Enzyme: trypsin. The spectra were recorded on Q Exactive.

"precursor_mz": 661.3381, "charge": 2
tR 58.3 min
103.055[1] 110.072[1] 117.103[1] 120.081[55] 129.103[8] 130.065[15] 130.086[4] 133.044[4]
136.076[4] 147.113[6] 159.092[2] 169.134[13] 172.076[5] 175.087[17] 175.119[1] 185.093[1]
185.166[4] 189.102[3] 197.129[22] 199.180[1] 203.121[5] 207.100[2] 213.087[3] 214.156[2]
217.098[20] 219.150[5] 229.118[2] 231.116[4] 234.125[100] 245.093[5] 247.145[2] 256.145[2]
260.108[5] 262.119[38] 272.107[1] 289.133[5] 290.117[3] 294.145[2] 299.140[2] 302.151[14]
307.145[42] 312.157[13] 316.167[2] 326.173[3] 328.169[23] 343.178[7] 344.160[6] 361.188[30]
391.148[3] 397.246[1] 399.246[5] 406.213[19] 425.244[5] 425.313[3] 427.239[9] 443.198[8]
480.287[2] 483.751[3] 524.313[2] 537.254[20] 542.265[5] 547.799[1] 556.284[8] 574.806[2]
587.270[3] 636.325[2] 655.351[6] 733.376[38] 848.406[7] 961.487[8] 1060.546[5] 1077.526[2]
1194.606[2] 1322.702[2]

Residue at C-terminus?
That is lysine (K).

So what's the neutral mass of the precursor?
Computed: 1320.662 Da. Method: (m/z − 1.00728) × 2.

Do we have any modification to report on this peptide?
Yes. Reportable: carbamidomethylation on C10.

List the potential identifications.
NFVLDPVMVC(cam)K (99%)

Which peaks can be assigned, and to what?
120.081 = imm. F, 129.103 = y1-18, 130.086 = y1-17, 133.044 = imm. C(cam), 147.113 = y1, 169.134 = internal PV-28, 185.093 = internal DP-28, 197.129 = internal PV, 203.121 = internal VM-28, 213.087 = internal DP, 219.150 = internal FV-28, 229.118 = internal LD, 231.116 = internal VM, 234.125 = a2, 245.093 = b2-17, 247.145 = internal FV, 260.108 = internal VC(cam), 262.119 = b2, 289.133 = y2-18, 290.117 = y2-17, 307.145 = y2, 312.157 = internal DPV, 326.173 = internal LDP, 328.169 = internal PVM, 343.178 = b3-18, 344.160 = b3-17, 361.188 = b3, 391.148 = internal MVC(cam), 406.213 = y3, 425.244 = internal VLDP, 427.239 = internal PVMV, 443.198 = internal DPVM, 537.254 = y4, 587.270 = internal PVMVC(cam), 636.325 = y5, 733.376 = y6, 848.406 = y7, 961.487 = y8, 1060.546 = y9

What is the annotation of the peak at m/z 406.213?
Peak at m/z 406.213, assigned y3: the last 3 residues (VCK), charge 1+.

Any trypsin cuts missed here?
It has none.